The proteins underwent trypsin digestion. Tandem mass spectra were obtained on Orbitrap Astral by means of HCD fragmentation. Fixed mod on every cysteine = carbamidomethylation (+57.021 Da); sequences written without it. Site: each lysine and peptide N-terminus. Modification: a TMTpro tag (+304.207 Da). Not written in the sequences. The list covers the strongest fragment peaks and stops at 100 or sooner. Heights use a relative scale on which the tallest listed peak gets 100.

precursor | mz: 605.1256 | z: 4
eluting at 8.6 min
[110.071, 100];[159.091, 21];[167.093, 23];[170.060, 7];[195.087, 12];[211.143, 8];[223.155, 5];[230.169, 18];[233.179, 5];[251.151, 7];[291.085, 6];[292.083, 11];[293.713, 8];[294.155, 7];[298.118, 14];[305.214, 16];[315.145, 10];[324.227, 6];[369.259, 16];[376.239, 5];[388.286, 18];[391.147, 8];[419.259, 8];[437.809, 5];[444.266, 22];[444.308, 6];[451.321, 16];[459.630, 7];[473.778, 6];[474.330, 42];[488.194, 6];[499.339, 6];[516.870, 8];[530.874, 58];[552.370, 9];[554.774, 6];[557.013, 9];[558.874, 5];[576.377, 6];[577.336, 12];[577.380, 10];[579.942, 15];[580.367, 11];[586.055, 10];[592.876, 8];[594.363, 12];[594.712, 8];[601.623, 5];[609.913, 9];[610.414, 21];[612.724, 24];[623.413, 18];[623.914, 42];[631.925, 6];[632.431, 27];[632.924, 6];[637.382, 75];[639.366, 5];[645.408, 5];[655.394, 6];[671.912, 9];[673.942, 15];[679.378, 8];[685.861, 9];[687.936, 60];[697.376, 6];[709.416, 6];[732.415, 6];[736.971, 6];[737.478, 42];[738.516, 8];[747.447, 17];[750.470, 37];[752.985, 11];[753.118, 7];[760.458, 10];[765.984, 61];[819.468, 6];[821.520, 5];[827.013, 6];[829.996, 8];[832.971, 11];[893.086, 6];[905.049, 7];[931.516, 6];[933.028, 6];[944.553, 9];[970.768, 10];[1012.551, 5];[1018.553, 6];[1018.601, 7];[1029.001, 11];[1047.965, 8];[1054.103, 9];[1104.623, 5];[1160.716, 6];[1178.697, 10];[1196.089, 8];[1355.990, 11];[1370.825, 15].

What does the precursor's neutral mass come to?
It is 2416.473 Da, since (m/z − 1.00728) × 4 gives that value.

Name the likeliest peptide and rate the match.
KPLLWQVGHLGEK (very high, 99%)

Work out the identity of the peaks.
110.071	Imm-H
159.091	Imm-W
167.093	internal GH-CO
195.087	internal GH
211.143	internal PL
223.155	internal HL-CO
251.151	internal HL
294.155	internal VGH
305.214	intact tag
315.145	internal WQ
324.227	internal PLL
369.259	b1²⁺
444.266	y5²⁺
451.321	y1
474.330	b3²⁺
530.874	b4²⁺
577.336	y8-H2O²⁺
580.367	y2
594.363	b10³⁺
623.914	b5²⁺
637.382	y3
679.378	y9²⁺
687.936	b6²⁺
737.478	b7²⁺
750.470	y4
765.984	b8²⁺
944.553	y6

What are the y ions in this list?
y1, y2, y3, y4, y5, y6 and y9.

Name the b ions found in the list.
b1, b3, b4, b5, b6, b7, b8 and b10.

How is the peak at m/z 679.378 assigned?
Identity of m/z 679.378: y9²⁺ - the last 9 residues (WQVGHLGEK), charge 2+.

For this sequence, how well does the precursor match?
The mass error is -1.8 ppm, as the calculated m/z is 605.1267.